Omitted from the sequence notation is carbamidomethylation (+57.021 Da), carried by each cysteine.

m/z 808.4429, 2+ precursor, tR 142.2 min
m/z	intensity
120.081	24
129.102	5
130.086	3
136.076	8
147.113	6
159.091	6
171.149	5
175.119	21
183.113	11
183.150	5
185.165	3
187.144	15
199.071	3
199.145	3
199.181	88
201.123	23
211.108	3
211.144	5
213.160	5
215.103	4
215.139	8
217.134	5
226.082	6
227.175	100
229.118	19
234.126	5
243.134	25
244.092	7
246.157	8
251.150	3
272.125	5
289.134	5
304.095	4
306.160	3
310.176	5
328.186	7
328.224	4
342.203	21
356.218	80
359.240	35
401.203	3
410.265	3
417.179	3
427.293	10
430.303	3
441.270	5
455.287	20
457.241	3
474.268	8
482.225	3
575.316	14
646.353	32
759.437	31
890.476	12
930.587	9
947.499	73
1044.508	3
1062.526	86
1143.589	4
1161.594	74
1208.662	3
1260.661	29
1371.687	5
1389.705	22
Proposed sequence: LLEVVDGMLATDIAR (99%)
Theoretical neutral mass: 1614.8651 Da
Mass error: +3.8 ppm
Cleavages seen: 13 of 14
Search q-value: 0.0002
Neutral mass: 1614.871 Da
Order not shown by the fragments: none
Labelled peaks:
- b2, 227.18
- a2, 199.18
- y10, 1062.53
- b3, 356.22
- y11, 1161.59
- y9, 947.50
- y3, 359.24
- y6, 646.35
- y7, 759.44
- y12, 1260.66
- LE internal, 243.13
- EV-CO internal, 201.12
- y13, 1389.71
- LEV internal, 342.20
- y1, 175.12
- b4, 455.29
- EV internal, 229.12
- y5, 575.32
- y8, 890.48
- a4, 427.29
- LE-CO internal, 215.14
- y4, 474.27
- y2, 246.16
- EVV internal, 328.19
- VV-CO internal, 171.15
- LEVV internal, 441.27
- y13-H2O, 1371.69
- VDG internal, 272.13
- EVV-H2O internal, 310.18
- DGM internal, 304.10
- y11-H2O, 1143.59
- a3, 328.22
- VD internal, 215.10
- EV-H2O internal, 211.11
- DGML internal, 417.18
- y10-H2O, 1044.51
- VV internal, 199.15
- LATD internal, 401.20
- y4-NH3, 457.24

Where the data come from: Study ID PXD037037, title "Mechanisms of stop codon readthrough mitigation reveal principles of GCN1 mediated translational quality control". Species listed for the study: Caenorhabditis elegans and Homo sapiens. Digestion was done with trypsin. Instrument: Q Exactive HF (fragmentation by HCD).